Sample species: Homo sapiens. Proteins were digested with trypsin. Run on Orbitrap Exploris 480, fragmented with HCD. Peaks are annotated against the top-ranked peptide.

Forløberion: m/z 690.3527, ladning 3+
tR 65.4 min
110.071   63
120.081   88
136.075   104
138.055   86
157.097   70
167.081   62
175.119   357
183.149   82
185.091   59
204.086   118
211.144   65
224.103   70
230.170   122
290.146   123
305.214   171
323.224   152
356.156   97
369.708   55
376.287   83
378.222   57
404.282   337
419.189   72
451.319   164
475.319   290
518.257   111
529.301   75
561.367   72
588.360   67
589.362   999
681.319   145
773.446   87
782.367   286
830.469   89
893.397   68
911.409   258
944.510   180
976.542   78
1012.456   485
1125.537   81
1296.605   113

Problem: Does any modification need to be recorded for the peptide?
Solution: Yes, modified as follows: a TMTpro tag on the N-terminus and deamidation on Q14.

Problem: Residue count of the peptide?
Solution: Peptide length = 16 residues.

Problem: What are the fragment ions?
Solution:
  175.119 y1
  290.146 y2
  419.189 y3
  518.257 y4
  681.319 y5
  782.367 y6
  911.409 y7
  1012.456 y8
  1125.537 y9
  1296.605 y11
  404.282 b1
  475.319 b2
  589.362 b3
  773.446 b5
  830.469 b6
  944.510 b7
  893.397 y7-H2O
  376.287 a1
  561.367 a3
  157.097 internal PS-CO
  167.081 internal PS-H2O
  185.091 internal PS
  356.156 internal NPSG
  136.075 immonium Y
  305.214 whole tag

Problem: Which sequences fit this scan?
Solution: {"(tmtpro)-VANPSGNLTETYVQ(deam)DR": "99%"}

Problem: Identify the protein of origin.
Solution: Filamin-A (FLNA, P21333), residues 1297 to 1312.